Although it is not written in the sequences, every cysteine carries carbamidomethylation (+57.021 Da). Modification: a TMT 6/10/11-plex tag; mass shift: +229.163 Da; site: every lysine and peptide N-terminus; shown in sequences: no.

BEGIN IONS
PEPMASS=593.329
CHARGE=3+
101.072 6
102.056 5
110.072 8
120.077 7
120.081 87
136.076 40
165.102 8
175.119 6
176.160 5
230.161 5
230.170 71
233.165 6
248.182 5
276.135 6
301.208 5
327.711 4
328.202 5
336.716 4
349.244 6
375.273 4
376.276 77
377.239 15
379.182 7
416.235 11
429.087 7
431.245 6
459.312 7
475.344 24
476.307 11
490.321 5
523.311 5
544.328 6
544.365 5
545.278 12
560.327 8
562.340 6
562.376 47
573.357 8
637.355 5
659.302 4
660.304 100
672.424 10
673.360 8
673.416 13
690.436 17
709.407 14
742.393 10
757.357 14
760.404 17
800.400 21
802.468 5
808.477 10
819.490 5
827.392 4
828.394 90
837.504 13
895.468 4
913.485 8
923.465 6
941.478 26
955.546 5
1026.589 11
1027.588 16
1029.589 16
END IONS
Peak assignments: {"y_1": 376.276, "y_2": 475.344, "y_3": 562.376, "y_4": 690.436, "y_5": 837.504, "b_1": 301.208, "b_2": 416.235, "b_3": 545.278, "b_4": 660.304, "b_5": 757.357, "b_6": 828.394, "b_7": 941.478, "y_3-H2O": 544.365, "y_4-H2O": 672.424, "y_4-H2O^2": 336.716, "y_5-H2O": 819.490, "y_10-NH3^2": 673.360, "b_7-H2O": 923.465, "a_6": 800.400, "a_7": 913.485, "int FQ": 276.135, "imm(Q)": 101.072, "imm(E)": 102.056, "imm(F)": 120.081, "whole tag": 230.170}
Possible peptides:
1. ADEDPALFQSVK, probability 0.99
Elemental formula: C74[13C]8H130N16[15N]2O25 | Monoisotopic mass: 1776.9664 Da | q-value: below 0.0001 | Source protein: Phosphatidylinositol transfer protein beta isoform (Pitpnb, P53812) | Position in protein: 156-167 | Observed mass: 1776.965 Da | Stretches of unproven order: none

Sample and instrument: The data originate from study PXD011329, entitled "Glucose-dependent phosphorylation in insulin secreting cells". The sample analysed here came from Rattus norvegicus. Conditions of this sample: strain: INS-1E; material: cell lysate; medium: Krebs-Ringer bicarbonate HEPES buffer; multiplexed conditions: high glucose 16.7 mM and low glucose 2.5 mM at 5, 30 and 60 min. Digestion protease: trypsin. Data were collected on LTQ Orbitrap Elite.